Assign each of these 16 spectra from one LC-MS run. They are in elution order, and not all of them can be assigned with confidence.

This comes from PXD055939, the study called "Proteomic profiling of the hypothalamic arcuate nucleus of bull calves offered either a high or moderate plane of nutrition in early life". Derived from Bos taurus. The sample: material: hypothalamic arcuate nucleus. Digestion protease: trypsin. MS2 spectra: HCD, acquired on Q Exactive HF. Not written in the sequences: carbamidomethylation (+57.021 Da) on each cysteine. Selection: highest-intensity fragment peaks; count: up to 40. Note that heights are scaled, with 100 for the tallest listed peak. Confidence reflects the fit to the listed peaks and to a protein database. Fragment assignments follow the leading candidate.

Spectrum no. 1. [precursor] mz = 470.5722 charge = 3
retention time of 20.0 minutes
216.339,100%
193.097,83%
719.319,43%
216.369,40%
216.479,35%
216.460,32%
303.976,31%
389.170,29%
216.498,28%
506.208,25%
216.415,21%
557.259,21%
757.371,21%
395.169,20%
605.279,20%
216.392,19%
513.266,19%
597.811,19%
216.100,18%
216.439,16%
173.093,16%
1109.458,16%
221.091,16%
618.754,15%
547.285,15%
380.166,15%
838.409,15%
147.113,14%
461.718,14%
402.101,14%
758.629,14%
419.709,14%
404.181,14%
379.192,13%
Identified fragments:
147.113: y1+ +K
513.266: y5+
838.409: y8+ +HST
419.709: y8++
547.285: y11++ +AAL
597.811: y12++ +T
216.100: b2+ +SQ
Proposed sequence: SQTAALHSTPPGDK - 90%
Neutral mass: 1408.695 Da

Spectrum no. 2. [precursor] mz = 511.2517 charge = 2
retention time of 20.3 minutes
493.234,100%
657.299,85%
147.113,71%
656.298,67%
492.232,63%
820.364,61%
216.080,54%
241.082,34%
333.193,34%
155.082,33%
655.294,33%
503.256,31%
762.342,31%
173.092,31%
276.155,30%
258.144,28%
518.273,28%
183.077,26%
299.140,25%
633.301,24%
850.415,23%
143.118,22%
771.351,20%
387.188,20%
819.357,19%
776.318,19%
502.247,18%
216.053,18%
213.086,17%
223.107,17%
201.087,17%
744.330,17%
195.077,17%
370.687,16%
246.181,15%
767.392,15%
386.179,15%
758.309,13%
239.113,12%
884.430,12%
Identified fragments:
147.113: y1+ +K
246.181: y2+ +V
884.430: y8+
239.113: b2+ +HT
776.318: b7+
758.309: b7-H2O+
502.247: parent-H2O++
Proposed sequence: HTTFSSDVK - 90%
Neutral mass: 1020.489 Da

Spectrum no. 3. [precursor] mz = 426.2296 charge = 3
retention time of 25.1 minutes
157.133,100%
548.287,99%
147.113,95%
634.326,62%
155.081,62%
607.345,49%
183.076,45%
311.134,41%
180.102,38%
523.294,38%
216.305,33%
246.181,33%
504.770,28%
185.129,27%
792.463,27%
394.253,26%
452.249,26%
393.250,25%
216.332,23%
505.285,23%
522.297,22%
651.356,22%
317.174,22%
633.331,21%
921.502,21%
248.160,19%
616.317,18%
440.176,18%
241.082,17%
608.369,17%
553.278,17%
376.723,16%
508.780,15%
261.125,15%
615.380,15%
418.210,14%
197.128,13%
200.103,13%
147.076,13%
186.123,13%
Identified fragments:
147.113: y1+ +K
246.181: y2+ +V
608.369: y6+
508.780: y10++
261.125: b2+ +LM[Oxidation]
197.128: b2-CH4SO+
Proposed sequence: LM[Oxidation]PSHSPPAPVK - 90%
Neutral mass: 1275.667 Da

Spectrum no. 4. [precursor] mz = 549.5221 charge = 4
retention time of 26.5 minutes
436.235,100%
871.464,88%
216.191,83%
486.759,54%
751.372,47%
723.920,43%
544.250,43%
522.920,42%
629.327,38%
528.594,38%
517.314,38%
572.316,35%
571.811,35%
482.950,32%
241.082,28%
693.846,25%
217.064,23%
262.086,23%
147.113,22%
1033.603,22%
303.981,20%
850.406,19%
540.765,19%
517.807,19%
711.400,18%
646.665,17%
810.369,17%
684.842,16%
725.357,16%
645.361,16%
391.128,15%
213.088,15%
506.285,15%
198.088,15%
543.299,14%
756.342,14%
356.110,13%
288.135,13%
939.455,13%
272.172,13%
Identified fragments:
147.113: y1+ +K
711.400: y6+
1033.603: y9+ +PPK
517.314: y9++
723.920: y13++
482.950: y13+++
241.082: b2-H2O+
356.110: b3-H2O+
Proposed sequence: EEDCQSPTSKPPKPEQPLK - 60%
Neutral mass: 2194.059 Da

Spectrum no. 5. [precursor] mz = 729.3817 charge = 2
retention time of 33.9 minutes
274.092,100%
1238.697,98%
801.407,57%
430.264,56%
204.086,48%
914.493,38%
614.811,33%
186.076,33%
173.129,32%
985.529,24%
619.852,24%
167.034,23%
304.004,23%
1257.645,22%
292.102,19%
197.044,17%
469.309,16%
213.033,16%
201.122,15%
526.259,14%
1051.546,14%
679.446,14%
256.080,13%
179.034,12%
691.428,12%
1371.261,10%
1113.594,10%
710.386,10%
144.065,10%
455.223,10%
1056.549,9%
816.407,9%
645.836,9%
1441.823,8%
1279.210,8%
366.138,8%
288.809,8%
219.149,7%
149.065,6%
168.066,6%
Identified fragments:
801.407: y9+
914.493: y10+ +L
985.529: y11+ +A
1056.549: y12+ +A
1113.594: y13+ +G
1257.645: y15+ +GS
201.122: b2+ +TV
455.223: b6-H2O+
526.259: b7-H2O+
710.386: b9-H2O+
173.129: a2+
Proposed sequence: TVGSGAALAPAGASAEK - 90%
Neutral mass: 1456.749 Da

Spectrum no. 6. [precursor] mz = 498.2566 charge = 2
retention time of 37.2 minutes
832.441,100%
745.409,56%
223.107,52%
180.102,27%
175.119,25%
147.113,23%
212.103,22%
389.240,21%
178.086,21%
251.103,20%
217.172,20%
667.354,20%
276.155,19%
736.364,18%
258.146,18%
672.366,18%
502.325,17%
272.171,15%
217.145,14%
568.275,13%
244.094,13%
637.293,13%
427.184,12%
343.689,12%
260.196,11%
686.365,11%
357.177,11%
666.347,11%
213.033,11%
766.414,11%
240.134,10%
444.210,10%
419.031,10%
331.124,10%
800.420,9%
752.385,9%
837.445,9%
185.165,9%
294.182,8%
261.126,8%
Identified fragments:
147.113: y1+ +K
276.155: y2+ +E
389.240: y3+ +L
502.325: y4+ +L
745.409: y6+ +NE
832.441: y7+ +S
251.103: b2+ +YS
258.146: y2-H2O+
223.107: a2+
244.094: int(NE)
331.124: int(SNE)
357.177: int(NEL)
444.210: int(SNEL)
Proposed sequence: YSNELLEK - 99%
Neutral mass: 994.499 Da

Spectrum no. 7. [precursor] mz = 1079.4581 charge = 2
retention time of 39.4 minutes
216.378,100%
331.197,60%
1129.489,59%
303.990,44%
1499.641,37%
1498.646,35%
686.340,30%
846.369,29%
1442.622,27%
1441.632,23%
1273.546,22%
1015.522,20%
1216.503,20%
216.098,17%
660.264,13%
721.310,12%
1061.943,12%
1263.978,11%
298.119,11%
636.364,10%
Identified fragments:
331.197: y3+ +PSK
686.340: y6+ +PEE
846.369: y7+ +C
1129.489: y10+ +PAD
1216.503: y11+ +S
1273.546: y12+ +G
1441.632: y14+ +PA
721.310: y14++
1498.646: y15+ +G
660.264: b5+
298.119: b2-H2O+
216.098: int(SQ)
1499.641: y15+ isotope
Proposed sequence: EWSQEGPAGSPADCPEEPSK - 90%
Neutral mass: 2156.902 Da

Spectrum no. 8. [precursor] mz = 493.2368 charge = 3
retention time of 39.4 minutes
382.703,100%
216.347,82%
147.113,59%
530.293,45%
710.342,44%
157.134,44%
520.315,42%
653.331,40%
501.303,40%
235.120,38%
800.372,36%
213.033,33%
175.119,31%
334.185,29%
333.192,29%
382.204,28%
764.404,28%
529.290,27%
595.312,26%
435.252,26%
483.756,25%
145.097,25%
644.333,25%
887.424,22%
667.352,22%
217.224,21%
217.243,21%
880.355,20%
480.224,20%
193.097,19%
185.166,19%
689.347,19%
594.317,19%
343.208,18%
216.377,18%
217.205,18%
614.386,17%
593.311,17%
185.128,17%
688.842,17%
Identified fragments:
147.113: y1+ +K
520.315: y4+ +PYL
Proposed sequence: THCGNM[Oxidation]LQPYLK - 60%
Neutral mass: 1476.689 Da

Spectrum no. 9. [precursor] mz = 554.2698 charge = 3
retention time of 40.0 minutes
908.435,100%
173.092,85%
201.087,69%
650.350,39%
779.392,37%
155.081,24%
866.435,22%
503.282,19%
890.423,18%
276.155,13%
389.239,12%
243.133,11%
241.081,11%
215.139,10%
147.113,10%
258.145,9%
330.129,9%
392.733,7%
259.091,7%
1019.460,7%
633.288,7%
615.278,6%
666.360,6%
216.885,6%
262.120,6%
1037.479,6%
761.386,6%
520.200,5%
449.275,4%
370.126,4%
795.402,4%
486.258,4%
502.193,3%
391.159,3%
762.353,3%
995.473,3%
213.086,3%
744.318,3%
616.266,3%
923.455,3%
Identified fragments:
890.423: y8+
Proposed sequence: RDELAEGAPSEAM[Oxidation]LR - 60%
Neutral mass: 1659.788 Da
Likely interfering peptide: AEEEFNIEK, charge 2, m/z 554.76; its peaks: y1+ 147.113, b2+ 201.087, y2+ 276.155, b3+ 330.129, y3+ 389.239, y4+ 503.282, y5+ 650.350, y6+ 779.392, y7+ 908.435, y8+ 1037.479

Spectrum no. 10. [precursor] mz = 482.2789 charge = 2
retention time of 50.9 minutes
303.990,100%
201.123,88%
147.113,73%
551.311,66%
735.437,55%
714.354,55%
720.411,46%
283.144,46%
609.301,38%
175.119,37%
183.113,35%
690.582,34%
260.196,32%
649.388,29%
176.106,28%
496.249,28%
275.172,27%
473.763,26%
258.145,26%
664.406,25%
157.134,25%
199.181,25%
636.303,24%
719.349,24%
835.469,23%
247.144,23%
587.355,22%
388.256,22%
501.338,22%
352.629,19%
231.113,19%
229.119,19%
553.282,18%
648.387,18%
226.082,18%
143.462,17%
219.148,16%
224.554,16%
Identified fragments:
147.113: y1+ +K
275.172: y2+ +Q
388.256: y3+ +L
551.311: y4+ +Y
664.406: y5+ +L
735.437: y6+ +A
229.119: b2+ +EV
258.145: y2-NH3+
201.123: a2+
473.763: parent-NH3++
Proposed sequence: EVALYLQK - 99%
Neutral mass: 962.543 Da

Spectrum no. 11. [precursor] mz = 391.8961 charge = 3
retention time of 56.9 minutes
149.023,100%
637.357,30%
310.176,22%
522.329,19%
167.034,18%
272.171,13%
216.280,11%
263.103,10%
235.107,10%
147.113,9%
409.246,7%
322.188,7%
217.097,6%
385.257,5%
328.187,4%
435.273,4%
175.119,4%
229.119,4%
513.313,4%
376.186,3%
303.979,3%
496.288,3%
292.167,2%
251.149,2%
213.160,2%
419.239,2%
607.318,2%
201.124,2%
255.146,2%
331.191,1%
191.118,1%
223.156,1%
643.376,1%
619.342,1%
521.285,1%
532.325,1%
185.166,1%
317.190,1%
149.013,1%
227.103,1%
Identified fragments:
175.119: y1+ +R
272.171: y2+ +P
385.257: y3+ +L
513.313: y4+ +Q
322.188: b3+ +ALH
435.273: b4+ +I
532.325: b5+ +P
331.191: b6++ +E
255.146: y2-NH3+
496.288: y4-NH3+
Proposed sequence: ALHIPEQLPR - 90%
Neutral mass: 1172.666 Da

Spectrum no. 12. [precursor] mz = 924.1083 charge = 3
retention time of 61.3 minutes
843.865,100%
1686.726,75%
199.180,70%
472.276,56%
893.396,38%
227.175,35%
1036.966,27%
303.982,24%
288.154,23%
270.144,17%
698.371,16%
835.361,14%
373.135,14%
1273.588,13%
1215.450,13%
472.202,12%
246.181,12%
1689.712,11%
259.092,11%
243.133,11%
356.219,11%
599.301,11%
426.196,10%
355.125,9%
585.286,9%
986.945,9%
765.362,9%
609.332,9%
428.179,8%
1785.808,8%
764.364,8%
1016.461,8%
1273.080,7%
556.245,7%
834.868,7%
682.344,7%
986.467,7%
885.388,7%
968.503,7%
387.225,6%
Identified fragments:
246.181: y2+ +VK
472.276: y4+ +PE
609.332: y5+ +H
1016.461: y8+ +DEY
1686.726: y14+
843.865: y14++
1785.808: y15+ +V
893.396: y15++
986.467: y17++ +SV
1036.966: y18++ +T
227.175: b2+ +II
356.219: b3+ +E
599.301: b5+ +EN
698.371: b6+ +V
834.868: y14-H2O++
835.361: y14-NH3++
968.503: b9-NH3+
199.180: a2+
243.133: int(IE)
259.092: int(EE)
270.144: int(VTS-H2O)
288.154: int(VTS)
355.125: int(EEN-H2O)
373.135: int(EEN)
387.225: int(VTSV)
428.179: int(PSNE)
472.202: int(EENV)
Proposed sequence: IIEENVTSVVPSNEQDDEYHPEVK - 90%
Neutral mass: 2769.303 Da

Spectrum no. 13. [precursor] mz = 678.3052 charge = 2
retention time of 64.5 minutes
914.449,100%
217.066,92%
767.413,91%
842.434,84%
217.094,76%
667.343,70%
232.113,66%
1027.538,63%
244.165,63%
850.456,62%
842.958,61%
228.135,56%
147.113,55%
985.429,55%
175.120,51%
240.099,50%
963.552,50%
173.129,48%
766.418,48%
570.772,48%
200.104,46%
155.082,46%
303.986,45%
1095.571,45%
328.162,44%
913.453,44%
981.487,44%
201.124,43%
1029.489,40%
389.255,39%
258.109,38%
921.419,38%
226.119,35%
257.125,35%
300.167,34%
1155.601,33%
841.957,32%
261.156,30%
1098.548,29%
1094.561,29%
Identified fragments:
147.113: y1+ +K
261.156: y2+ +N
985.429: y8+
258.109: b2+ +EQ
921.419: y8-CH4SO+
240.099: b2-H2O+
Proposed sequence: EQLSDMM[Oxidation]MLNK - 30% / EQLSDM[Oxidation]MMLNK - 30% / EQLSDMMM[Oxidation]LNK - 30%
Localization is not certain.
Neutral mass: 1354.596 Da
Likely interfering peptide: GAAGALM[Oxidation]VYDITR, charge 2, m/z 677.35; its peaks: y1+ 175.120, b3+ 200.104, b4+ 257.125, b5+ 328.162, y5+ 667.343

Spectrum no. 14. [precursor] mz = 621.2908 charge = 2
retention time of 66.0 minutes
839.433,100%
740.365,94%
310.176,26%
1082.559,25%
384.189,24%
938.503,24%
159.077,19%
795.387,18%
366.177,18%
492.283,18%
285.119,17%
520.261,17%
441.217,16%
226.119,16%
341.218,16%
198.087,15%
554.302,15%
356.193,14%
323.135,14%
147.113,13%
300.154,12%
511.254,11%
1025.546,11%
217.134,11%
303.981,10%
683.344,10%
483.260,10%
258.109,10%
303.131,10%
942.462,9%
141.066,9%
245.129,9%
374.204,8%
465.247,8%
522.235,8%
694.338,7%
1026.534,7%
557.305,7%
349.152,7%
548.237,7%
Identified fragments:
147.113: y1+ +K
492.283: y4+ +PFT
694.338: y6+ +SD
795.387: y7+ +T
942.462: y8+ +F
520.261: y9++ +P
548.237: b5+
511.254: y9-H2O++
Proposed sequence: SDPFTSDPFTK - 90%
Neutral mass: 1240.567 Da
Likely interfering peptide: GTGSVVGELMYK, charge 2, m/z 620.82; its peaks: b2+ 159.077, b4+ 303.131, y2+ 310.176, y3+ 441.217, y4+ 554.302, y5+ 683.344, y6+ 740.365, y7+ 839.433, y8+ 938.503, y10+ 1082.559

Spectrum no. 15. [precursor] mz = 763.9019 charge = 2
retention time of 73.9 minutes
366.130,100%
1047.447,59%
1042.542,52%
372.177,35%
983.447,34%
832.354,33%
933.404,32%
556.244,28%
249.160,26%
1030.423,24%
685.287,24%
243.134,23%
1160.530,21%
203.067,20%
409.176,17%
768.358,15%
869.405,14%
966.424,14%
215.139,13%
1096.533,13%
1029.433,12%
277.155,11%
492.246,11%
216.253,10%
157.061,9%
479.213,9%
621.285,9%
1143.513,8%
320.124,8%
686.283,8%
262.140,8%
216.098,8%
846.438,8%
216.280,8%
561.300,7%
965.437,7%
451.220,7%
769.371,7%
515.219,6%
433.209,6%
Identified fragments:
262.140: y2+ +DK
1042.542: y9+
243.134: b2+ +IE
372.177: b3+ +E
215.139: a2+
Proposed sequence: IEEIPLDQVDIDK - 90%
Neutral mass: 1525.789 Da

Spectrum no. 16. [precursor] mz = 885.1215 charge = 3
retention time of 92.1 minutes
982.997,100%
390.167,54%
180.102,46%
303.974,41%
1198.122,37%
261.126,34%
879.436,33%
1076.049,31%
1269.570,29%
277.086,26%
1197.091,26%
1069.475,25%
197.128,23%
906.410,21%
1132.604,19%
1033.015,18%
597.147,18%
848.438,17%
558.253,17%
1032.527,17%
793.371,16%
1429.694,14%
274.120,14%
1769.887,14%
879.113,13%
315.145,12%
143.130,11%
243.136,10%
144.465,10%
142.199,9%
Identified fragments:
848.438: y8+
1429.694: y13+
982.997: y18++
1032.527: y19++ +V
1076.049: y20++ +S
1132.604: y21++ +L
1197.091: y22++ +E
261.126: b2+ +IM[Oxidation]
390.167: b3+ +E
197.128: b2-CH4SO+
879.113: parent-H2O+++
879.436: parent-NH3+++
243.136: int(EL)
277.086: int(M[Oxidation]E)
Proposed sequence: IM[Oxidation]ELSVPVPLEHDTDISESGISLR - 90%
Neutral mass: 2652.343 Da